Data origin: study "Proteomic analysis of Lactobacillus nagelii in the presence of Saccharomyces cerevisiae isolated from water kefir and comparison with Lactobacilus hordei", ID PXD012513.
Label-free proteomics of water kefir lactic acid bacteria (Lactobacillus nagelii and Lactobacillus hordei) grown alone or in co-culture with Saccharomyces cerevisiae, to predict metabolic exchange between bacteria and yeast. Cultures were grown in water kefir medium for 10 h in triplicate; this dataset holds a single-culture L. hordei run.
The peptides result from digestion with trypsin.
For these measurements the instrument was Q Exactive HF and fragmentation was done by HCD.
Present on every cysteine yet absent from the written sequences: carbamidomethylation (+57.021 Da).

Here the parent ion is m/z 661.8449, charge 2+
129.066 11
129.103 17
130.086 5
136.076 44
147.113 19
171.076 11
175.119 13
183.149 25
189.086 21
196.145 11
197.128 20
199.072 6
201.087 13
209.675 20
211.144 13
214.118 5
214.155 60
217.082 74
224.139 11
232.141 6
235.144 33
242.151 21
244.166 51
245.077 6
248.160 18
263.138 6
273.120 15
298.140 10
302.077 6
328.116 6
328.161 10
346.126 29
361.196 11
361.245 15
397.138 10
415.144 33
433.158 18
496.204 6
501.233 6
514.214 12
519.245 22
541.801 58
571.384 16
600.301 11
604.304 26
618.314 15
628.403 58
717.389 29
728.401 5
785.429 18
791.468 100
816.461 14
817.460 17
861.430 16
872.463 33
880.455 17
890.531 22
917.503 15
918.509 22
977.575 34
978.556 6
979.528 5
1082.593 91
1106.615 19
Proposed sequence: TDESVYGPIITK (99%)
Formula: C59H95N13O21
Precursor error: -1.0 ppm
Intensity explained: 40%
Cleavages seen: 9 of 11
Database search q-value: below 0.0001
From protein: PTS fructose transporter subunit IID (BSQ49_12460, A0A3S6QSI4)
Residues: 5-16
Organism: Liquorilactobacillus hordei
Order taken from the database: T1-D2, P8-I9
Explained peaks:
147.113: y1+
248.160: y2+
361.245: y3+
571.384: y5+
628.403: y6+
791.468: y7+
890.531: y8+
977.575: y9+
1106.615: y10+
217.082: b2+
346.126: b3+
433.158: b4+
129.103: y1-H2O+
130.086: y1-NH3+
199.072: b2-H2O+
328.116: b3-H2O+
415.144: b4-H2O+
514.214: b5-H2O+
189.086: a2+
136.076: immonium Y
Probably co-isolated: ASNMTVIGEVSGR/2 at m/z 660.83, with y1+ 175.119, y2+ 232.141, b3+ 273.120, y6+ 604.304, y7+ 717.389, y8+ 816.461, y9+ 917.503